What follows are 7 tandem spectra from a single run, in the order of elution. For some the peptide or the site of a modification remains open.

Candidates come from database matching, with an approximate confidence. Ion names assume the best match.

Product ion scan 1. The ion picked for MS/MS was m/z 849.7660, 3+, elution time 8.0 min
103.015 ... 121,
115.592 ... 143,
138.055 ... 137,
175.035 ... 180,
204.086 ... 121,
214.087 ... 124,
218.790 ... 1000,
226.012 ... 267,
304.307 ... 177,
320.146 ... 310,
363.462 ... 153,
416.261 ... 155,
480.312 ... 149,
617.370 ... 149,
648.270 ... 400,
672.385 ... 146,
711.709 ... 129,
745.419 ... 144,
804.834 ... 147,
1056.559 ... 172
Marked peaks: 416.26 is y3+, 480.31 is b2+, 617.37 is b3+, 672.39 is y5+, 745.42 is b4+, 1056.56 is y8+
Match: (tmt)-LHHQSQQQQM(ox)QQQQQLQR (90%)
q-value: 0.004; Protein's organism: Rattus norvegicus; Measured neutral mass: 2546.276 Da

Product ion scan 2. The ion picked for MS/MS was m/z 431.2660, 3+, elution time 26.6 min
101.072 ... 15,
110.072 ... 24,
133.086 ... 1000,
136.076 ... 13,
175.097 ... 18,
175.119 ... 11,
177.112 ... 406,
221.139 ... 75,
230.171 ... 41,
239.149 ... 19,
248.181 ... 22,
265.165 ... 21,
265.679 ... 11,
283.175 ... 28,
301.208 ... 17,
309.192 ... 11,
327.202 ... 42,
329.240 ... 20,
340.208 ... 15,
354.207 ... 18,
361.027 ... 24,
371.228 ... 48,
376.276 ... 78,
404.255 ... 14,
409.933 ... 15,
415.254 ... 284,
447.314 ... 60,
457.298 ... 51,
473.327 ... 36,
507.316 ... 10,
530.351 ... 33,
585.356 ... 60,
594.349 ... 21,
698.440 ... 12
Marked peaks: 101.07 is imm Q, 230.17 is whole tag, 329.24 is b1+, 376.28 is y1+, 409.93 is precursor-CH4SO+++, 447.31 is y2+, 457.30 is b2+, 530.35 is y3-CH4SO+, 585.36 is b3+, 594.35 is y3+, 698.44 is b4+
Match: (tmt)-VQQLM(ox)AK(tmt) (90%)
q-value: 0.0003; Measured neutral mass: 1290.776 Da

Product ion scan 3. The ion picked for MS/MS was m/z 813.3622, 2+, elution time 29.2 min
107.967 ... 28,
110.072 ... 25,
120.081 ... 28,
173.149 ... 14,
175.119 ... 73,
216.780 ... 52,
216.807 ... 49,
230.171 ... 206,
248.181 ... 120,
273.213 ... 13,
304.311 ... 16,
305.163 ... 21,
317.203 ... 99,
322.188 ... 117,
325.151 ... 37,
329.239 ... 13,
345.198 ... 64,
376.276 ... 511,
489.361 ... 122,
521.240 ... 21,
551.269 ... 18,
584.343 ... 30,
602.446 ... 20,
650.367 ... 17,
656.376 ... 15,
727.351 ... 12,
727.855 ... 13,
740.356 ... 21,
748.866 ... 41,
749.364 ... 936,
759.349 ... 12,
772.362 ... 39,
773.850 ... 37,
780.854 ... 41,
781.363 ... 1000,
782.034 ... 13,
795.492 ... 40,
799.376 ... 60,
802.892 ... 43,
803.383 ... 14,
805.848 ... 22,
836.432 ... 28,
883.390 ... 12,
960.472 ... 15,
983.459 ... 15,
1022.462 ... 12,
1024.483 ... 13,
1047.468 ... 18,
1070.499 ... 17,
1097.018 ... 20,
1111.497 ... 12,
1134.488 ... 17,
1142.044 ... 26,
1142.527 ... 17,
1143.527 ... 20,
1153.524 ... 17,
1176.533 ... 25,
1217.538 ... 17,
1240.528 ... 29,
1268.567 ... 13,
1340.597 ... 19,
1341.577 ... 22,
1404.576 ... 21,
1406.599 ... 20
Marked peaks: 120.08 is imm F, 175.12 is y1+, 230.17 is whole tag, 305.16 is y2-NH3+, 317.20 is a1+, 322.19 is y2+, 345.20 is b1+, 521.24 is y4-NH3+, 551.27 is a3+, 781.36 is precursor-CH4SO++, 983.46 is y9-CH4SO+, 1047.47 is y9+, 1070.50 is y10-CH4SO+, 1111.50 is b9-CH4SO+, 1134.49 is y10+
Match: (tmt)-DM(ox)SGTM(ox)GFSEFR (90%)
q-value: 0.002; Protein's organism: Rattus norvegicus; Measured neutral mass: 1624.710 Da

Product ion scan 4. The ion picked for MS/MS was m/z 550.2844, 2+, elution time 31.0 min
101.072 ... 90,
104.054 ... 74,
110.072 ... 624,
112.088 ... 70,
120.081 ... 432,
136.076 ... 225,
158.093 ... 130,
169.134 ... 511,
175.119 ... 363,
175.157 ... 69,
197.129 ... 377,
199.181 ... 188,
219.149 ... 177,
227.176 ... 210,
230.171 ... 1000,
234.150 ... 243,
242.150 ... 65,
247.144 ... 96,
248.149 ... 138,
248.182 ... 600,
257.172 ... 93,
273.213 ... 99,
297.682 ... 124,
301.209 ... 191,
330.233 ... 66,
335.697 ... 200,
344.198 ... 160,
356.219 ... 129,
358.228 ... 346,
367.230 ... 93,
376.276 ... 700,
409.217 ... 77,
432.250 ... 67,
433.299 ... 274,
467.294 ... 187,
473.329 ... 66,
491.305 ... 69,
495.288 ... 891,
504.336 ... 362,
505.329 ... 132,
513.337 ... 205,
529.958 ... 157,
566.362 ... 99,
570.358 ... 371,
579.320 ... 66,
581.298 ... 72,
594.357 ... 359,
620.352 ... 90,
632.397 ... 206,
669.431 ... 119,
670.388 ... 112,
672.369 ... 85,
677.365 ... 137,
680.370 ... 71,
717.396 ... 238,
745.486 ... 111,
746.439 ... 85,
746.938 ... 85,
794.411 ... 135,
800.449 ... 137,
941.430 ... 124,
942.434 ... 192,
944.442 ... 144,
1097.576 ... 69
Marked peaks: 104.05 is imm M, 112.09 is imm R-NH3, 120.08 is imm F, 158.09 is y1-NH3+, 175.12 is y1+, 230.17 is whole tag, 273.21 is a1+, 301.21 is b1+, 432.25 is b2+, 579.32 is b3+, 680.37 is b4+, 794.41 is b6+
Match: (tmt)-AMFTGGMR (90%)
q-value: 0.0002; Protein's organism: Rattus norvegicus; Measured neutral mass: 1098.554 Da

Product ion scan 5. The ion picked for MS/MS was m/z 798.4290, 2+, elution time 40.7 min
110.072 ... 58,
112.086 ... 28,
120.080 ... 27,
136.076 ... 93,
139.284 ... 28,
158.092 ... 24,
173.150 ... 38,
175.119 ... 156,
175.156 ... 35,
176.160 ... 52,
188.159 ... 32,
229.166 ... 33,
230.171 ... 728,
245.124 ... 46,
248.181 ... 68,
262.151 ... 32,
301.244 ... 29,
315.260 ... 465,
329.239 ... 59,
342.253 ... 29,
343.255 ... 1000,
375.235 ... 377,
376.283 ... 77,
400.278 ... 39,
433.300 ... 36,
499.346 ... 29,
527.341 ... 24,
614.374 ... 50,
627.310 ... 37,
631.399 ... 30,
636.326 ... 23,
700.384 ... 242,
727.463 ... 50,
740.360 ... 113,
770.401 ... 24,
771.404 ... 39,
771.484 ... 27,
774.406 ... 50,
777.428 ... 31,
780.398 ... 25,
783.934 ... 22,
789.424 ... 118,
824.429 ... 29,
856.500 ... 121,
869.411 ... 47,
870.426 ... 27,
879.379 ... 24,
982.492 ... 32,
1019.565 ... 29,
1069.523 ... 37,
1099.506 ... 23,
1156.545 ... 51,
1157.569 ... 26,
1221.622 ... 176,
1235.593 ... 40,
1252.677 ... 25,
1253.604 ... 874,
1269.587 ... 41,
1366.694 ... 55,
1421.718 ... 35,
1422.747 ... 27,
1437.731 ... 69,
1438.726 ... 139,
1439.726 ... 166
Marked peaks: 112.09 is imm R-NH3, 136.08 is imm Y, 158.09 is y1-NH3+, 175.12 is y1+, 230.17 is whole tag, 245.12 is y2-NH3+, 262.15 is y2+, 315.26 is a1+, 343.26 is b1+, 375.24 is y3+, 499.35 is a3+, 527.34 is b3+, 614.37 is b4+, 627.31 is y11++, 727.46 is b5+, 740.36 is y6+, 789.42 is precursor-H2O++, 856.50 is b6+, 869.41 is y7+, 982.49 is y8+, 1019.57 is b7+, 1069.52 is y9+, 1156.55 is y10+, 1221.62 is b9+, 1235.59 is y11-H2O+, 1253.60 is y11+
Match: (tmt)-LPSSIEYSDLSR (99%)
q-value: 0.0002; Protein's organism: Rattus norvegicus; Measured neutral mass: 1594.843 Da

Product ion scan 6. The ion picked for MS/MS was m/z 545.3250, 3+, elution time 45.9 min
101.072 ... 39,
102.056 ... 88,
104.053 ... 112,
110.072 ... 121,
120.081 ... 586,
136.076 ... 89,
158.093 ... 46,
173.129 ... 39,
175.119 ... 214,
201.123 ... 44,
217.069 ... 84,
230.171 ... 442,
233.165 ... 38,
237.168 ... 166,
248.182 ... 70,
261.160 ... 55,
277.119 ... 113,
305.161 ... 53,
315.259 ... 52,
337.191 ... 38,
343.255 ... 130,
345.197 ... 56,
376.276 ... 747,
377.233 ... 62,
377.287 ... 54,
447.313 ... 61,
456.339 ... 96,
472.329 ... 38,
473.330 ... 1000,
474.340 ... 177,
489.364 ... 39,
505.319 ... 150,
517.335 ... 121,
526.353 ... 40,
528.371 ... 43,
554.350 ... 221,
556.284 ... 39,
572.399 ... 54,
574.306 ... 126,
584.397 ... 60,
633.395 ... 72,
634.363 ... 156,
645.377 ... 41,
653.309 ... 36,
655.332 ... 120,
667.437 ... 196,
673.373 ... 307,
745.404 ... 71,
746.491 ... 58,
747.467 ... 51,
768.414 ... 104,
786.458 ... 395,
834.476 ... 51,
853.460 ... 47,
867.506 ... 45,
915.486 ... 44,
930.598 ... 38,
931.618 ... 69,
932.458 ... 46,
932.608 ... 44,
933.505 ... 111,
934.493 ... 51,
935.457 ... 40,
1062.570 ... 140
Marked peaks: 101.07 is imm Q, 102.06 is imm E, 120.08 is imm F, 230.17 is whole tag, 233.17 is int LF-CO, 237.17 is y2++, 261.16 is int LF, 277.12 is int FE, 376.28 is y1+, 473.33 is y2+, 572.40 is y3+, 574.31 is b3+, 645.38 is a4+, 673.37 is b4+, 786.46 is b5+, 1062.57 is b7+
Match: (tmt)-EQSVLFEVPK(tmt) (99%)
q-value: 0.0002; Protein's organism: Rattus norvegicus; Measured neutral mass: 1632.953 Da

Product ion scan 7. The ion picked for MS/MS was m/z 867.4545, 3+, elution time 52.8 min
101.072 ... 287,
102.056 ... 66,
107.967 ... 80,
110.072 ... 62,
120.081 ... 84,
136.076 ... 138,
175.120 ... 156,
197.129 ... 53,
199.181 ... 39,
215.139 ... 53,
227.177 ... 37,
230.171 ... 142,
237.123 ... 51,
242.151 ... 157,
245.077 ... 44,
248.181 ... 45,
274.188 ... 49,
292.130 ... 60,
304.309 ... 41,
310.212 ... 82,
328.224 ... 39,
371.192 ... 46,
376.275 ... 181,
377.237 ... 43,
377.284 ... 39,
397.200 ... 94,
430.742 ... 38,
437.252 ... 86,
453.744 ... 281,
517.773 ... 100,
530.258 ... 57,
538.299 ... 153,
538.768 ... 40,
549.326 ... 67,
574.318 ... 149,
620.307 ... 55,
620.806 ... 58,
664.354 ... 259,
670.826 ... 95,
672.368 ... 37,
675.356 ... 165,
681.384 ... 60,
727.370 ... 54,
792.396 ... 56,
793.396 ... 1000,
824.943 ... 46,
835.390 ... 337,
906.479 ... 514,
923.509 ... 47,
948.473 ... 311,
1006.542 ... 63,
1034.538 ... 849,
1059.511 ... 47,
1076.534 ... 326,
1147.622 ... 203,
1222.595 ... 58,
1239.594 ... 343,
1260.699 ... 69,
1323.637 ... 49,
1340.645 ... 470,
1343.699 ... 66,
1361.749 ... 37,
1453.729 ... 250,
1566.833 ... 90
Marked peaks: 101.07 is imm Q, 102.06 is imm E, 110.07 is imm H, 120.08 is imm F, 136.08 is imm Y, 175.12 is y1+, 197.13 is int LT-H2O, 199.18 is int IL-CO, 215.14 is int LT, 227.18 is int IL, 230.17 is whole tag, 242.15 is int LQ, 245.08 is int DE, 274.19 is y2+, 292.13 is int YQ, 310.21 is int ILT-H2O, 328.22 is int ILT, 371.19 is int ELQ, 377.24 is b1+, 437.25 is y3+, 530.26 is y8-NH3++, 538.30 is y4+, 538.77 is y8++, 549.33 is b3+, 620.31 is y9++, 620.81 is y9++ isotope, 664.35 is b4+, 670.83 is y10++, 675.36 is y5+, 727.37 is y11++, 793.40 is b5+, 835.39 is y6+, 906.48 is b6+, 948.47 is y7+, 1006.54 is a7+, 1034.54 is b7+, 1059.51 is y8-NH3+, 1076.53 is y8+, 1147.62 is b8+, 1239.59 is y9+, 1260.70 is b9+, 1340.65 is y10+, 1361.75 is b10+, 1453.73 is y11+
Match: (tmt)-FTADELQILTYQLC(cam)HTYVR (60%); alternatively (tmt)-FTADELQLLTYQLC(cam)HTYVR (35%)
Mass alone cannot separate the I and L versions.
Measured neutral mass: 2599.342 Da

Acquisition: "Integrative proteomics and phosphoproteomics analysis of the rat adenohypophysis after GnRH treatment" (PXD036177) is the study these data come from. This sample is of Rattus norvegicus origin. The study asks how gonadotropin-releasing hormone (GnRH) stimulation changes protein abundance and protein phosphorylation in the rat adenohypophysis, in relation to FSH synthesis and secretion. Male rats received a GnRH analog (gonadorelin) or served as negative controls, three pooled replicates per group. Samples were TMT-labelled, combined, fractionated by high-pH HPLC and analysed for the proteome and an IMAC-enriched phosphoproteome. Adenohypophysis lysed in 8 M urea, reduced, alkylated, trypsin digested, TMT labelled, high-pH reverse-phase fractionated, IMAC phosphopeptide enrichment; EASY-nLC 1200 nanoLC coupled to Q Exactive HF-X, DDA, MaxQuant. Sample details: material: adenohypophysis; multiplexed conditions: negative control and GnRH (gonadorelin) treated. The proteins had been digested by trypsin. Fragmentation technique: HCD.